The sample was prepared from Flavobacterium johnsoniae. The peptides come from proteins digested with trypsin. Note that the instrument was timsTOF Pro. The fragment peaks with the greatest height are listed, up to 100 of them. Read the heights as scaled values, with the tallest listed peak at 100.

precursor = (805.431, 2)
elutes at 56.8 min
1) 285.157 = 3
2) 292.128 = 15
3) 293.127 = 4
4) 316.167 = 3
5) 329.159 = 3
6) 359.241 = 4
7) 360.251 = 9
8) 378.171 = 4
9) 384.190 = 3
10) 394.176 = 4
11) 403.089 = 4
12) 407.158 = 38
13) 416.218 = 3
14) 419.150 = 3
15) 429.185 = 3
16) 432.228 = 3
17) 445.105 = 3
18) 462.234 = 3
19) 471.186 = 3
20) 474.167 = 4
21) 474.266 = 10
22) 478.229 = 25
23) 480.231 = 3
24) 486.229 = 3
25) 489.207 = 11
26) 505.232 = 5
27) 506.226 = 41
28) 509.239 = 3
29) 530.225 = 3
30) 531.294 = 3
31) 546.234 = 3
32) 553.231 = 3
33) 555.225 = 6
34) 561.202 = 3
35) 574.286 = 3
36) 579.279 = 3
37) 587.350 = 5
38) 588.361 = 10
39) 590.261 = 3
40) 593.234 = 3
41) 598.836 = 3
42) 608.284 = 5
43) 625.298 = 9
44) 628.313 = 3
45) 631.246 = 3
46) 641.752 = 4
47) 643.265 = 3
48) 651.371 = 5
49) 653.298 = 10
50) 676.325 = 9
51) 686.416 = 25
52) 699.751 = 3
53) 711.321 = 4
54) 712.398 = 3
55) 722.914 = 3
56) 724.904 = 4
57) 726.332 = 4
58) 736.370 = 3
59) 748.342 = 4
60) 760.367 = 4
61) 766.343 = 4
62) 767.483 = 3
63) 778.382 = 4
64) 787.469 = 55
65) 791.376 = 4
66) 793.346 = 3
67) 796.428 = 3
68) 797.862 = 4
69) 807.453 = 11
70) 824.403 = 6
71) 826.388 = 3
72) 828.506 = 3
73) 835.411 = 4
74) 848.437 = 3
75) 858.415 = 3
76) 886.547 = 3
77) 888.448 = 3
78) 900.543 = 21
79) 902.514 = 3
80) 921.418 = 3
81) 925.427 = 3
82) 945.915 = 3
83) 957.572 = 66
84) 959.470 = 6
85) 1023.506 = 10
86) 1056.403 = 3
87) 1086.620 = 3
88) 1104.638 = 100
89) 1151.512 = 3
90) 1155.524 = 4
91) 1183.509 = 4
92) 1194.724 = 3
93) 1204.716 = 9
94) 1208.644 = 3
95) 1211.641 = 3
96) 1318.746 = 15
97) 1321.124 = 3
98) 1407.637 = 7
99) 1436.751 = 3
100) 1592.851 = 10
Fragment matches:
292.128	b2+
359.241	y3+
407.158	b3+
474.266	y4+
478.229	a4+
489.207	b4-NH3+
506.226	b4+
587.350	y5+
625.298	a5+
651.371	y12-NH3++
653.298	b5+
686.416	y6+
787.469	y7+
796.428	precursor-H2O++
900.543	y8+
957.572	y9+
1023.506	b9+
1086.620	y10-H2O+
1104.638	y10+
1318.746	y12+
Potential peptides:
- YQDVFGLTVLDLAR | 99%
Mods: none; Elemental formula: C74H116N18O22; Share of listed intensity explained: 60%; Neutral mass: 1608.847 Da; Order not fixed by the main ion series: Y1-Q2, L12-R14